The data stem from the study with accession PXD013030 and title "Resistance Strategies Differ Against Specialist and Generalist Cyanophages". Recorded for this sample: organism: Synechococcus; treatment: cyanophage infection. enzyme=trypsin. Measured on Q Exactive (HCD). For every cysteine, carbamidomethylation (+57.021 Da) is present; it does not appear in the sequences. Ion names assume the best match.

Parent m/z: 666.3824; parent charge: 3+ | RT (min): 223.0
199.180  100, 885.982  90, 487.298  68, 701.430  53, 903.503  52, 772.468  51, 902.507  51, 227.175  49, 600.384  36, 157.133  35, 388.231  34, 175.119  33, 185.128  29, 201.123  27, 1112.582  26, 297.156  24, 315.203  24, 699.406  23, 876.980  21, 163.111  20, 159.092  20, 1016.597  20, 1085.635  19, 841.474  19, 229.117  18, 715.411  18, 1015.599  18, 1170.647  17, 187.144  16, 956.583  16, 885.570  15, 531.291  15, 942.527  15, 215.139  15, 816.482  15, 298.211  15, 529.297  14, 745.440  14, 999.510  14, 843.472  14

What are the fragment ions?
157.133 → IA-CO internal
175.119 → y1
185.128 → IA internal
187.144 → TL-CO internal
199.180 → a2
201.123 → DI-CO internal
215.139 → TL internal
227.175 → b2
229.117 → DI internal
298.211 → b3
388.231 → y3
487.298 → y4
600.384 → y5
701.430 → y6
772.468 → y7
876.980 → y16-H2O++
885.982 → y16++
903.503 → b17-NH3++
942.527 → y17++
956.583 → y9
1085.635 → y10
1112.582 → b10

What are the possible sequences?
1) IIAEDIEKEALATLVVNR	secure, 99%

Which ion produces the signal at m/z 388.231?
Identity of m/z 388.231: y3 - the last 3 residues (VNR), charge 1+.

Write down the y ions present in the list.
y1, y3, y4, y5, y6, y7, y9, y10, y16 and y17.

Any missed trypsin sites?
Uncut after K8; total 1.